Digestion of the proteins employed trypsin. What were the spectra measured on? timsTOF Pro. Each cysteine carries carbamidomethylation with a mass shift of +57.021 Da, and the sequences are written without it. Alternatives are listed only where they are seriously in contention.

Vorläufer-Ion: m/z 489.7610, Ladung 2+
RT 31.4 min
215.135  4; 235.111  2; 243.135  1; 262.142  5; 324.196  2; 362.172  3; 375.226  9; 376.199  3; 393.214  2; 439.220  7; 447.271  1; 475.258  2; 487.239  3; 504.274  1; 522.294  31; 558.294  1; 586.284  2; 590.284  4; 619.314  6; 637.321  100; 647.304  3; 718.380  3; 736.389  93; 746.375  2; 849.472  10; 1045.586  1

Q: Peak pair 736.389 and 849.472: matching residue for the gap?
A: The distance between the peaks is 113.083, which fits the residue mass of leucine or isoleucine (L/I), 113.084.

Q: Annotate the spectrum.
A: y2 at 262.14, y3 at 375.23, y4 at 522.29, y5 at 637.32, y6 at 736.39, y7 at 849.47, b2 at 243.14, y5-H2O at 619.31, y6-H2O at 718.38, b3-H2O at 324.20, b4-H2O at 439.22, b5-H2O at 586.28, int VDF at 362.17, int LVDF at 475.26

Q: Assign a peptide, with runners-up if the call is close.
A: ELVDFLDK (confidence 99%)

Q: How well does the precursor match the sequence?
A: We calculate m/z 489.7608, so the error is +0.5 ppm.